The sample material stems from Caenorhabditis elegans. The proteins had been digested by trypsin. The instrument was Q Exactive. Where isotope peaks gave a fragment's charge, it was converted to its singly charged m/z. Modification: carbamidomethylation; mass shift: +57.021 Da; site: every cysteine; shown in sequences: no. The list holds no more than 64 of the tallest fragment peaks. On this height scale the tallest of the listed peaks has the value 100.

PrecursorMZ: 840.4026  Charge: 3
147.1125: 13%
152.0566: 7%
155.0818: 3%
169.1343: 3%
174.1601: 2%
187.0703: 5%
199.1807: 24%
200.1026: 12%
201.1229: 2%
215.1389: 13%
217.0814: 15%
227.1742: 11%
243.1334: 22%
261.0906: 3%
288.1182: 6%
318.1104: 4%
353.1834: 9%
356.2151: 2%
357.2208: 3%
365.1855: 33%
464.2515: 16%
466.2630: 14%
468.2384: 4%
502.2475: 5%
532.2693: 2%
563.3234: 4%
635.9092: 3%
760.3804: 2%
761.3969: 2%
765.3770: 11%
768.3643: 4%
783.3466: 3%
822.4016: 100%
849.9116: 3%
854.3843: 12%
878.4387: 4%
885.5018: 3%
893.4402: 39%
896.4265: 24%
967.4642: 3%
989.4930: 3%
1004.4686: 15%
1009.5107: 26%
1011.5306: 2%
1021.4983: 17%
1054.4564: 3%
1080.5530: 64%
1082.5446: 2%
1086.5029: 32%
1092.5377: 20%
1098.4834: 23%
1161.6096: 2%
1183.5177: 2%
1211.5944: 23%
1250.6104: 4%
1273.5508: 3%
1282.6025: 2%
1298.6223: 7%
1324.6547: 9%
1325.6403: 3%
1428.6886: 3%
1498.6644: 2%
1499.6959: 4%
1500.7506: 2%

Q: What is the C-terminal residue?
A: That is lysine (K).

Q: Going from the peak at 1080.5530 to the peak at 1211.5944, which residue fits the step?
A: Subtraction gives 131.0414, which matches the residue mass of methionine (M) (131.0405).

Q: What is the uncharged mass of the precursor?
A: 2518.186 Da = 3 × (m/z − 1.00728).

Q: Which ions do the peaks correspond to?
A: y1 +K at 147.11, y3 +SM at 365.19, y4 +V at 464.25, y5 +V at 563.32, y7 +SD at 765.38, y8 +G at 822.40, y9 +A at 893.44, y10 +Q at 1021.50, y11 +A at 1092.54, b2 +LI at 227.17, b7 at 768.36, b9 +GA at 896.43, b10 +L at 1009.51, b11 +A at 1080.55, b12 +M at 1211.59, b13 +S at 1298.62, y10-17 at 1004.47, y10-18^2+ at 502.25, a2 at 199.18, int(GE) at 187.07, int(AQ) at 200.10, int(IS) at 201.12, int(SE) at 217.08, int(SEA) at 288.12

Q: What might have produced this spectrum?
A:
  LISGEHMGALAMSEAQAGSDVVSMK, 99%

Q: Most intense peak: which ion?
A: The peak at m/z 822.4016 is the ion y8, which here means the last 8 residues (GSDVVSMK), charge 1+.

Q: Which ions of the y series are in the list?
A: y1, y3, y4, y5, y7, y8, y9, y10 and y11.